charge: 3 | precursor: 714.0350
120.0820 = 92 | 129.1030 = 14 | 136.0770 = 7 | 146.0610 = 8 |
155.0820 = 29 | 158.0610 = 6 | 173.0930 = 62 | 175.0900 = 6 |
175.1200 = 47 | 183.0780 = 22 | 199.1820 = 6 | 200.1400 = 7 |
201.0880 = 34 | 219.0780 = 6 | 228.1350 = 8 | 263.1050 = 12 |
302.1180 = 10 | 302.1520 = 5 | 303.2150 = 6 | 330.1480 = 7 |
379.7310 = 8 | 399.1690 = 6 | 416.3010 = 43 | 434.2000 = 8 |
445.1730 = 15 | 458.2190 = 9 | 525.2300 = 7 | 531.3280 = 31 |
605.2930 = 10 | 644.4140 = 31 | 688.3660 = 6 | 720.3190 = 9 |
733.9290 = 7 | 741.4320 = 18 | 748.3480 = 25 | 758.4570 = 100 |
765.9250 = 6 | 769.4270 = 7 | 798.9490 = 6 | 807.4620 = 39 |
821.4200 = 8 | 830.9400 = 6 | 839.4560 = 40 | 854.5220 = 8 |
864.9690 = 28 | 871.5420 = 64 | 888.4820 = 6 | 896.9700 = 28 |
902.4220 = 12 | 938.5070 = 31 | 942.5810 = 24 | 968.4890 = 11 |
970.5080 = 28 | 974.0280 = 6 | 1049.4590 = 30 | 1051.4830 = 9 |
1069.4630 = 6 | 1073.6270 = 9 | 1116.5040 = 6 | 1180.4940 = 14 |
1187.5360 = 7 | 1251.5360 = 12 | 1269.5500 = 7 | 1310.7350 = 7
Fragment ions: 175.1200 is y1, 303.2150 is y2, 416.3010 is y3, 531.3280 is y4, 644.4140 is y5, 758.4570 is y6, 379.7310 is y6^2, 871.5420 is y7, 942.5810 is y8, 1073.6270 is y9, 765.9250 is y13^2, 839.4560 is y14^2, 896.9700 is y15^2, 970.5080 is y16^2, 201.0880 is b2, 1269.5500 is b11, 200.1400 is y3-NH3^2, 741.4320 is y6-NH3, 854.5220 is y7-NH3, 1310.7350 is y12-CH4SO, 807.4620 is y14-CH4SO^2, 830.9400 is y14-NH3^2, 864.9690 is y15-CH4SO^2, 938.5070 is y16-CH4SO^2, 183.0780 is b2-H2O, 330.1480 is b3-H2O, 445.1730 is b4-H2O, 748.3480 is b6-H2O, 902.4220 is b8-H2O, 1049.4590 is b9-H2O, 525.2300 is b9-H2O^2, 1180.4940 is b10-H2O, 1251.5360 is b11-H2O, 173.0930 is a2, 155.0820 is PG internal, 228.1350 is IN internal, 263.1050 is FD internal, 302.1180 is PGM[Oxidation] internal, 458.2190 is RPGM[Oxidation] internal, 120.0820 is Imm-F
Putative peptide: EAFDFRPGM[Oxidation]MAINLDLKR 95%
PTMs: oxidation on M9
Monoisotopic mass: 2139.0605 Da
Error: +10.6 ppm
Explained intensity: 85%
Bond coverage: 13 of 17
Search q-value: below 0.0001
Observed mass: 2139.083 Da
Residues the ladder does not order: E1-A2, R6-M9

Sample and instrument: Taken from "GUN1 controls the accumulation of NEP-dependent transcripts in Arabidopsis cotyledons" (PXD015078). The material is from Arabidopsis thaliana. Conditions of this sample: strain: Col-0; genotype: wild type; material: seedlings (cotyledons); treatment: lincomycin; time: 6 days after sowing; extract: soluble protein fraction. Proteolysis was carried out with trypsin. The experiment used Q Exactive as its mass spectrometer.